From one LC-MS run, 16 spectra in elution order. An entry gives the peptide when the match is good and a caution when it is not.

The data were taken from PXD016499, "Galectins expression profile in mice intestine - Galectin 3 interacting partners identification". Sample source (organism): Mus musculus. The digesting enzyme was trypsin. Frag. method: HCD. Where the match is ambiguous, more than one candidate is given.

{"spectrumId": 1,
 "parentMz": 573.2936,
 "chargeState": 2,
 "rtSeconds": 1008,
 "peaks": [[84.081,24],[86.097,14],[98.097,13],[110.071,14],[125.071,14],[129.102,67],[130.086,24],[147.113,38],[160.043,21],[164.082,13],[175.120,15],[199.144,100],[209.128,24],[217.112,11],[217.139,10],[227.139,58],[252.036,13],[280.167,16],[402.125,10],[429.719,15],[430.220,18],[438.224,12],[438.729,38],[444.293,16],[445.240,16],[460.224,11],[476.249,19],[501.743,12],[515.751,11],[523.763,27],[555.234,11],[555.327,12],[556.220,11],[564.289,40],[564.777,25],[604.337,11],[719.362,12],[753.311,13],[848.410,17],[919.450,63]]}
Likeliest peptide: [Delta:H(2)C(2)]-VTAEDKGTGNK
Match probability: 25%
Could also be: nothing close
Peak labels: 84.081 is imm. K-NH3; 98.097 is a1; 129.102 is y1-H2O; 130.086 is y1-NH3; 147.113 is y1; 199.144 is a2; 209.128 is b2-H2O; 227.139 is b2; 280.167 is b3-H2O; 460.224 is y9++; 476.249 is y5; 501.743 is y10-H2O++; 564.289 is precursor-H2O++; 564.777 is precursor-NH3++; 604.337 is y6; 719.362 is y7; 848.410 is y8; 919.450 is y9

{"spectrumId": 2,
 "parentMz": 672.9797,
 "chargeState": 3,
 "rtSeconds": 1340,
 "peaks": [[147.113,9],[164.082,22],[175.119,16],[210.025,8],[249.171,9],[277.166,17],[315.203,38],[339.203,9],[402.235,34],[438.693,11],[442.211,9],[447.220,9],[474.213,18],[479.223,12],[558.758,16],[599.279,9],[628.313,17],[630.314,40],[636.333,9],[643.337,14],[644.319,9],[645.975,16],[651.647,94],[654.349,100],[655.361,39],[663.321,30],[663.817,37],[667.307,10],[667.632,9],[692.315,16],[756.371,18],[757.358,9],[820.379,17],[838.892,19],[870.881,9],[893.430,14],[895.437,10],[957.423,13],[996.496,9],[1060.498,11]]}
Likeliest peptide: no reliable match

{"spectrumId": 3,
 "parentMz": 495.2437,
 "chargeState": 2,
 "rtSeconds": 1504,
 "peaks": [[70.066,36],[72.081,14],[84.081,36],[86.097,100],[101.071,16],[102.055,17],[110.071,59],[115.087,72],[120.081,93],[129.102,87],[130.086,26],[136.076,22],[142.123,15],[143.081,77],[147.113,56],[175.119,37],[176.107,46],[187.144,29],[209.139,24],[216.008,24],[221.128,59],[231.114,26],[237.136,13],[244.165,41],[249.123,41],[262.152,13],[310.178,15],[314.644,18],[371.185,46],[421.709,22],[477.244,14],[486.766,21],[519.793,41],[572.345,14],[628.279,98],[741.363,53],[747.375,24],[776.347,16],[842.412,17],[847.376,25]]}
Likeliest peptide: FTIGDH[Carbamidomethyl]SR
Match probability: 40%
Could also be: FTIGD[Carbamidomethyl]HSR 30%
The site of the modification is ambiguous.
Peak labels (best match): 86.097 is imm. L/I; 110.071 is imm. H; 120.081 is imm. F; 175.119 is y1; 221.128 is a2; 231.114 is b2-H2O; 249.123 is b2; 262.152 is y2; 314.644 is y5++; 371.185 is y6++; 421.709 is y7++; 628.279 is y5; 741.363 is y6; 842.412 is y7

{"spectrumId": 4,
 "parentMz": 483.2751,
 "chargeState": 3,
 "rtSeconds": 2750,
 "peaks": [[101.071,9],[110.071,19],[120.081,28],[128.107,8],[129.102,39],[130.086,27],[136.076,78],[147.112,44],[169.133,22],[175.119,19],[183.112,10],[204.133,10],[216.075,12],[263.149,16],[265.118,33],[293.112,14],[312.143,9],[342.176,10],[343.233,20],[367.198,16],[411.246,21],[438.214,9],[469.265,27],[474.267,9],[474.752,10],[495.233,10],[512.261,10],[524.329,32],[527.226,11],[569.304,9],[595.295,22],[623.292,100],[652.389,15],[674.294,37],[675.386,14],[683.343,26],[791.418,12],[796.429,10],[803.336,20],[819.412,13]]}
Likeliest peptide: [Acetyl]-LRQENLQLVHR
Match probability: 60%
Could also be: nothing close
Peak labels: 101.071 is imm. Q; 110.071 is imm. H; 128.107 is a1; 175.119 is y1; 342.176 is b5++; 411.246 is y3; 524.329 is y4; 569.304 is b4; 652.389 is y5; 683.343 is b5; 796.429 is b6

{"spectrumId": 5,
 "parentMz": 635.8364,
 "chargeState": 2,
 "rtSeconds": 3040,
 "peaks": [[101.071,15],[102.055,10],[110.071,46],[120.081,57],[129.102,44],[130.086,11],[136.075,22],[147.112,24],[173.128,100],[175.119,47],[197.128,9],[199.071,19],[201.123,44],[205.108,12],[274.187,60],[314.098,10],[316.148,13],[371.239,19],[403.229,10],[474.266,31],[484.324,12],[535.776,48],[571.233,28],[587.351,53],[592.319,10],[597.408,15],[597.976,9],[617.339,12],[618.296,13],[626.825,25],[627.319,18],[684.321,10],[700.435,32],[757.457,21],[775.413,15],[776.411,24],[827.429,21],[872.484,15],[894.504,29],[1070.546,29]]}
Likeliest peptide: [Acetyl]-ENGIDIILADR
Match probability: 35%
Could also be: nothing close
Peak labels: 102.055 is imm. E; 175.119 is y1; 474.266 is y4; 571.233 is b5; 587.351 is y5; 626.825 is precursor-H2O++; 627.319 is precursor-NH3++; 684.321 is b6; 700.435 is y6

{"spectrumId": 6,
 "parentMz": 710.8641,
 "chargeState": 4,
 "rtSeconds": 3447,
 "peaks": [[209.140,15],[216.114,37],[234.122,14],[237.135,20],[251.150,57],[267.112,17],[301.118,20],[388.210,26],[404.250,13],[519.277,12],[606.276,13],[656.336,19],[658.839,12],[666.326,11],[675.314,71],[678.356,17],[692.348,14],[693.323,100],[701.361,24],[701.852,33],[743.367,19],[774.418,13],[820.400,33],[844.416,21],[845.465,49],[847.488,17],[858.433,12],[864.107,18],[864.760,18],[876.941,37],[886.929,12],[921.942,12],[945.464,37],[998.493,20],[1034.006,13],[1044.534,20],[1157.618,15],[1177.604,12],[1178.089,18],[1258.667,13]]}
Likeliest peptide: none found

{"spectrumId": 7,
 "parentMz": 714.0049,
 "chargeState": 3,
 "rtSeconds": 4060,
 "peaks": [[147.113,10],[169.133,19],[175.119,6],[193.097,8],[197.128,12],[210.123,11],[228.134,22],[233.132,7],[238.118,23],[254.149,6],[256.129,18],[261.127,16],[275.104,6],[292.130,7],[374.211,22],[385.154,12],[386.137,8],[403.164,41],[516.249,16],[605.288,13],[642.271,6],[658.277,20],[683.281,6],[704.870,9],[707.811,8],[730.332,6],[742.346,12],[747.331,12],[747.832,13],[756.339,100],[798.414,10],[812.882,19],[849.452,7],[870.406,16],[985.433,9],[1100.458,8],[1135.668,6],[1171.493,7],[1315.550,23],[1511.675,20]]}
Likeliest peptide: [Acetyl]-NVM[Oxidation]LLPVGSADDGAHSQNEK
Match probability: 85%
Could also be: nothing close
Peak labels: 147.113 is y1; 169.133 is PV-CO internal; 197.128 is PV internal; 228.134 is a2; 233.132 is M[Oxidation]L-CO internal; 238.118 is b2-H2O; 254.149 is PVG internal; 256.129 is b2; 261.127 is M[Oxidation]L internal; 374.211 is M[Oxidation]LL internal; 385.154 is b3-H2O; 386.137 is b3-NH3; 403.164 is b3; 516.249 is b4; 605.288 is y5; 658.277 is y13++; 707.811 is y14++; 742.346 is y6; 747.331 is y15-H2O++; 747.832 is y15-NH3++; 756.339 is y15++; 812.882 is y16++; 870.406 is y8; 985.433 is y9; 1100.458 is y10; 1171.493 is y11; 1315.550 is y13; 1511.675 is y15

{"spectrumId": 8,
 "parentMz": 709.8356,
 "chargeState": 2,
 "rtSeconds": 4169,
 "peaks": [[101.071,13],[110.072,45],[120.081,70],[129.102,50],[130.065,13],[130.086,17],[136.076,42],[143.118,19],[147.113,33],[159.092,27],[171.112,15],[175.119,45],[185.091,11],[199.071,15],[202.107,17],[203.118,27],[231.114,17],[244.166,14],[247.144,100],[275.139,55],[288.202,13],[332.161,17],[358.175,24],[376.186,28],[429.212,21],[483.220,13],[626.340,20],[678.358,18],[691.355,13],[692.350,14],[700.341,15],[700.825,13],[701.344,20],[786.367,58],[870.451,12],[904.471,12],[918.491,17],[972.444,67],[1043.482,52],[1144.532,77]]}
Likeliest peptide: [Delta:H(2)C(2)]-TFTAWC[Carbamidomethyl]NSHLR
Match probability: 70%
Could also be: nothing close
Peak labels: 110.072 is imm. H; 120.081 is imm. F; 159.092 is imm. W; 175.119 is y1; 247.144 is a2; 275.139 is b2; 288.202 is y2; 358.175 is b3-H2O; 376.186 is b3; 429.212 is b4-H2O; 626.340 is y5; 700.825 is precursor-H2O++; 786.367 is y6; 972.444 is y7; 1043.482 is y8; 1144.532 is y9

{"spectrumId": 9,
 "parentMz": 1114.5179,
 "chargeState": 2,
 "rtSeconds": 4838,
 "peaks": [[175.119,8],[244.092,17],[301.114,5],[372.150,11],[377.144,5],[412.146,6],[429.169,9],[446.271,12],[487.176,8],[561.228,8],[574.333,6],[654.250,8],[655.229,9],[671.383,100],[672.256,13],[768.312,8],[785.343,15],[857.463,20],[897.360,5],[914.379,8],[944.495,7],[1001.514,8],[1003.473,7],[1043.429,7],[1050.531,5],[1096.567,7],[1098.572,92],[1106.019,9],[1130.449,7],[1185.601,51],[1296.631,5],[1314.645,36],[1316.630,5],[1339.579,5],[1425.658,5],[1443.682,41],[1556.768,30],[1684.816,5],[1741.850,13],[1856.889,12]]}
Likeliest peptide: N[Deamidated]QQDGQLEESPGSWPGAGTIR
Match probability: 75%
Could also be: NQ[Deamidated]QDGQLEESPGSWPGAGTIR 25%
The site of the modification is ambiguous.
Peak labels (best match): 175.119 is y1; 244.092 is b2; 301.114 is QDG internal; 372.150 is b3; 429.169 is QQDG internal; 446.271 is y4; 487.176 is b4; 574.333 is y6; 654.250 is b6-H2O; 655.229 is b6-NH3; 671.383 is y7; 672.256 is b6; 768.312 is b7-NH3; 785.343 is b7; 857.463 is y8; 897.360 is b8-NH3; 914.379 is b8; 944.495 is y9; 1001.514 is y10; 1043.429 is b9; 1098.572 is y11; 1130.449 is b10; 1185.601 is y12; 1296.631 is y13-H2O; 1314.645 is y13; 1425.658 is y14-H2O; 1443.682 is y14; 1556.768 is y15; 1684.816 is y16; 1741.850 is y17; 1856.889 is y18

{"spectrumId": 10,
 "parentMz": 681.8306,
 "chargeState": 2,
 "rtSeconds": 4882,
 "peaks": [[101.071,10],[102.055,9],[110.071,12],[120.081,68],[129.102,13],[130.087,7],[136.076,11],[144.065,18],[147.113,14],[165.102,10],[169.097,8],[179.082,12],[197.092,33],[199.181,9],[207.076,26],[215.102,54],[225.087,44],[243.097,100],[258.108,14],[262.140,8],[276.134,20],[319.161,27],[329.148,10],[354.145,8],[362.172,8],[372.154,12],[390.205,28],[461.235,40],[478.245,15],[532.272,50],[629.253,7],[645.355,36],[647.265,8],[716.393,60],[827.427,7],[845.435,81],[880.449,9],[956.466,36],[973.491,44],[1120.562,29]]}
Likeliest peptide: [Acetyl]-EAFQEALAAAGDK
Match probability: 60%
Could also be: nothing close
Peak labels: 101.071 is imm. Q; 102.055 is imm. E; 120.081 is imm. F; 129.102 is y1-H2O; 130.087 is y1-NH3; 144.065 is a1; 147.113 is y1; 215.102 is a2; 225.087 is b2-H2O; 243.097 is b2; 258.108 is QE internal; 262.140 is y2; 276.134 is FQ internal; 319.161 is y3; 329.148 is QEA internal; 362.172 is a3; 372.154 is b3-H2O; 461.235 is y5; 478.245 is y10-H2O++; 532.272 is y6; 629.253 is b5-H2O; 645.355 is y7; 647.265 is b5; 716.393 is y8; 827.427 is y9-H2O; 845.435 is y9; 956.466 is y10-NH3; 973.491 is y10; 1120.562 is y11

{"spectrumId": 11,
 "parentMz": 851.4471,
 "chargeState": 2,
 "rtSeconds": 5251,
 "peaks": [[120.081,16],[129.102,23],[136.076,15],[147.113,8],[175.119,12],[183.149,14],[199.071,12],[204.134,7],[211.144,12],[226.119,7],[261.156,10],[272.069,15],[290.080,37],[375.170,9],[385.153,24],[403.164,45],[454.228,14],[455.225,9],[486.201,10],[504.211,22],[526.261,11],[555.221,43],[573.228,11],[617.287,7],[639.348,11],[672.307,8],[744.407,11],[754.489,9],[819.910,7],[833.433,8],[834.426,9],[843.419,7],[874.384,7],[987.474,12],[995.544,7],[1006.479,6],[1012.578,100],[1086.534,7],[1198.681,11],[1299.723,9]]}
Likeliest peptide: [Formyl]-C[Carbamidomethyl]TLTSVPQTQALLNK
Match probability: 40%
Could also be: nothing close
Peak labels: 129.102 is y1-H2O; 147.113 is y1; 226.119 is PQ internal; 261.156 is y2; 272.069 is b2-H2O; 290.080 is b2; 375.170 is a3; 385.153 is b3-H2O; 403.164 is b3; 455.225 is PQTQ internal; 486.201 is b4-H2O; 504.211 is b4; 526.261 is PQTQA internal; 573.228 is b5-H2O; 639.348 is PQTQAL internal; 672.307 is b6-H2O; 995.544 is y9-NH3; 1012.578 is y9; 1198.681 is y11; 1299.723 is y12

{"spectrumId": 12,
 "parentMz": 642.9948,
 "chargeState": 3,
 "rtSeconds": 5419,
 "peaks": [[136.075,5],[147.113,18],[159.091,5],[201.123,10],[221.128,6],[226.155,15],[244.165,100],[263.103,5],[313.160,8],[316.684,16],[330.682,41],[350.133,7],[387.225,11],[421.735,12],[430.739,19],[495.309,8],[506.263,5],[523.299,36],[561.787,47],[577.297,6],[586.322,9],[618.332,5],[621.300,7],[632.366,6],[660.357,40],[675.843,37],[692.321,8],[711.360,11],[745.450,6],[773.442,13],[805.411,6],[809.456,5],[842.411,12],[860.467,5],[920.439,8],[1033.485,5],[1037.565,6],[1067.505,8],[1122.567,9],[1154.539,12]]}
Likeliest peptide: [Formyl]-QRPIHLSFDIDAFDPK
Match probability: 90%
Could also be: nothing close
Peak labels: 147.113 is y1; 201.123 is LS internal; 226.155 is y2-H2O; 244.165 is y2; 263.103 is FD internal; 313.160 is b2; 330.682 is b5++; 350.133 is SFD internal; 387.225 is b6++; 421.735 is b7-H2O++; 430.739 is b7++; 506.263 is y4; 523.299 is b4; 561.787 is b9++; 577.297 is y5; 618.332 is b10++; 632.366 is a5; 660.357 is b5; 675.843 is b11++; 692.321 is y6; 711.360 is b12++; 745.450 is a6; 773.442 is b6; 805.411 is y7; 842.411 is b14++; 860.467 is b7; 920.439 is y8; 1067.505 is y9; 1122.567 is b9; 1154.539 is y10

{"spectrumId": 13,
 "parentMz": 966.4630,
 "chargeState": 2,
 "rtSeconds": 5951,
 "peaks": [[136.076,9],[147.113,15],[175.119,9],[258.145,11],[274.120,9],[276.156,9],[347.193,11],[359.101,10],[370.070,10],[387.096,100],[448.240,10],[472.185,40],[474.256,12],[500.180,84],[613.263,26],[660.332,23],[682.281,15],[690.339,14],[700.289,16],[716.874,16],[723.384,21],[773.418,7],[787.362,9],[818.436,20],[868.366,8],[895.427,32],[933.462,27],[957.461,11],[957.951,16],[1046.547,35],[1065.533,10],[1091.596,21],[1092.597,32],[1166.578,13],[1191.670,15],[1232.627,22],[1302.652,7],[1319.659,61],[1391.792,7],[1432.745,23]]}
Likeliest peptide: C[Carbamidomethyl]N[Ammonia-loss]EIISWLDKNQTAEK
Match probability: 75%
Could also be: nothing close
Peak labels: 147.113 is y1; 258.145 is y2-H2O; 274.120 is SW internal; 276.156 is y2; 347.193 is y3; 359.101 is a3; 370.070 is b3-NH3; 387.096 is b3; 448.240 is y4; 472.185 is a4; 500.180 is b4; 613.263 is b5; 660.332 is y11++; 682.281 is b6-H2O; 690.339 is y6; 700.289 is b6; 716.874 is y12++; 773.418 is y13++; 818.436 is y7; 868.366 is b7-H2O; 933.462 is y8; 957.461 is precursor-H2O++; 957.951 is precursor-NH3++; 1046.547 is y9; 1232.627 is y10; 1319.659 is y11; 1432.745 is y12

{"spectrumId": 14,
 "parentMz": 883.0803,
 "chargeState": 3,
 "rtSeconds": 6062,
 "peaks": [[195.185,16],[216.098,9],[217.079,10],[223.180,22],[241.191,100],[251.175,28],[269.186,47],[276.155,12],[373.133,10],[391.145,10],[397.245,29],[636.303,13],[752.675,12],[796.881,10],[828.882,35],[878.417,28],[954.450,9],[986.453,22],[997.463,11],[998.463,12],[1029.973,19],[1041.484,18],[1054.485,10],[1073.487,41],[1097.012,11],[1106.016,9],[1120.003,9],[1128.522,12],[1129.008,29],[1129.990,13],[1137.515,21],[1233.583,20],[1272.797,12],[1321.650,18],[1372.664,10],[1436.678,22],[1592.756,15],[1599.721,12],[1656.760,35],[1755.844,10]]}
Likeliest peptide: no peptide assigned

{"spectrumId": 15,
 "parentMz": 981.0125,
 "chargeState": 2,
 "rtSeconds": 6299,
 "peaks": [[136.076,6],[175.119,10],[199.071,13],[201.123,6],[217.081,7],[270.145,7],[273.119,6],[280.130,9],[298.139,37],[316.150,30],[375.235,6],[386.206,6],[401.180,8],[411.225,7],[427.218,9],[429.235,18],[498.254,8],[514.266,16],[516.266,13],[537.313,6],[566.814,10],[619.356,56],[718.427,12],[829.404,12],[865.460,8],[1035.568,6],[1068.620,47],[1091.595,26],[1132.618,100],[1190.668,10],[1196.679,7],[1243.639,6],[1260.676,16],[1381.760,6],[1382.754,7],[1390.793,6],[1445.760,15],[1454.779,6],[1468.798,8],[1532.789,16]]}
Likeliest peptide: [Acetyl]-SSVLSGQQPGLM[Oxidation]VPFSLR
Match probability: 80%
Could also be: nothing close
Peak labels: 175.119 is y1; 199.071 is b2-H2O; 201.123 is LS internal; 217.081 is b2; 273.119 is SGQ internal; 298.139 is b3-H2O; 316.150 is b3; 375.235 is y3; 386.206 is LSGQ internal; 401.180 is SGQQ internal; 411.225 is b4-H2O; 429.235 is b4; 498.254 is b5-H2O; 514.266 is PGLM[Oxidation]V internal; 516.266 is b5; 566.814 is y10++; 619.356 is y5; 718.427 is y6; 829.404 is b8; 865.460 is y7; 1035.568 is y9; 1068.620 is y10-CH4SO; 1132.618 is y10; 1196.679 is y11-CH4SO; 1243.639 is y11-NH3; 1260.676 is y11; 1381.760 is y13-CH4SO; 1382.754 is y13-CH4SO iso1; 1445.760 is y13; 1468.798 is y14-CH4SO; 1532.789 is y14

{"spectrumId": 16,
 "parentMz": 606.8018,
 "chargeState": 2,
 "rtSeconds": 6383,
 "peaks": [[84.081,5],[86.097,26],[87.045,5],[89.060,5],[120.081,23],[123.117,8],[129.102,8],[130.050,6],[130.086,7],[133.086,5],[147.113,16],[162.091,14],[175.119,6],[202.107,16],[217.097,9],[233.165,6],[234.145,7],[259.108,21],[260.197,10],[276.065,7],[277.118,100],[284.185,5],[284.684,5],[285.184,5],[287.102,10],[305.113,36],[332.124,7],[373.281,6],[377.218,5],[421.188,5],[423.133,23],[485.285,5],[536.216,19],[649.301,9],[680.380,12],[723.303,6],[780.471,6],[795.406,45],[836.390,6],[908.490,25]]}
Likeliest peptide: [Acetyl]-DFIDC[Carbamidomethyl]FLIK
Match probability: 70%
Could also be: nothing close
Peak labels: 84.081 is imm. K-NH3; 86.097 is imm. L/I; 120.081 is imm. F; 129.102 is y1-H2O; 130.050 is a1; 130.086 is y1-NH3; 147.113 is y1; 260.197 is y2; 276.065 is DC[Carbamidomethyl] internal; 277.118 is a2; 287.102 is b2-H2O; 305.113 is b2; 373.281 is y3; 421.188 is C[Carbamidomethyl]FL internal; 423.133 is DC[Carbamidomethyl]F internal; 536.216 is FIDC[Carbamidomethyl] internal; 680.380 is y5; 795.406 is y6; 908.490 is y7